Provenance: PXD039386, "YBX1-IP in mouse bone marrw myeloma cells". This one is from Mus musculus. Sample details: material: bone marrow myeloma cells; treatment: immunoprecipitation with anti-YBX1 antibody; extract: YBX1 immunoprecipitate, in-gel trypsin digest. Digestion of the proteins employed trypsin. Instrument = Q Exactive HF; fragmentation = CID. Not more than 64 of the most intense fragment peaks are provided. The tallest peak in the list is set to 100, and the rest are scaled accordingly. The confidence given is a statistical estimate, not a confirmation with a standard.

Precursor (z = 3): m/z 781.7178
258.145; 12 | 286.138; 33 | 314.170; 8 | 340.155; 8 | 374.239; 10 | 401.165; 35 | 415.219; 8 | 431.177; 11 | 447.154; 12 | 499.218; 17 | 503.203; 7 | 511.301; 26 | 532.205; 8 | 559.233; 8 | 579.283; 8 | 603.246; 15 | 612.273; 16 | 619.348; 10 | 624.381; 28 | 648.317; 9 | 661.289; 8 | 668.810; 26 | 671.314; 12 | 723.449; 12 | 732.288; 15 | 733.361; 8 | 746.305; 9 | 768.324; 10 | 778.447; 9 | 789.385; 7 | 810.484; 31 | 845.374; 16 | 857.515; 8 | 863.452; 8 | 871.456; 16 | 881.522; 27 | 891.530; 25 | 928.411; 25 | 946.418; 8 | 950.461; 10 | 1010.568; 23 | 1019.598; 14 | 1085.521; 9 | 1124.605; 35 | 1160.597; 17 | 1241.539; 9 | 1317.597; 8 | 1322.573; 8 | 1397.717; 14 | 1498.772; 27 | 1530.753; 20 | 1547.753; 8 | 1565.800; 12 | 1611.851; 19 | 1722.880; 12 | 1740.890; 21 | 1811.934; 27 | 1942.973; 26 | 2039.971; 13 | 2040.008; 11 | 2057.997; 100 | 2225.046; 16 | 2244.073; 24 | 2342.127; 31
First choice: [Carbamidomethyl]-VEDMAELTC[Carbamidomethyl]LNEASVLHNLK
Est. probability: 85%
Runners-up: VE[Carbamidomethyl]DMAELTC[Carbamidomethyl]LNEASVLHNLK [5%]
These differ only in where the modification sits.
Monoisotopic mass: 2342.1246 Da
Explained peaks for the leading candidate:
mz,ion
258.145,a2
286.138,b2
314.170,int AEL
374.239,y3
401.165,b3
415.219,int AELT
447.154,int EDMA
511.301,y4
532.205,b4
603.246,b5
619.348,y11(2+)
624.381,y5
723.449,y6
732.288,b6
810.484,y7
845.374,b7
881.522,y8
928.411,b8-H2O
946.418,b8
1010.568,y9
1085.521,y19-NH3(2+)
1124.605,y10
1397.717,y12
1498.772,y13
1611.851,y14
1722.880,y15-H2O
1740.890,y15
1811.934,y16
1942.973,y17
2039.971,y18-H2O
2057.997,y18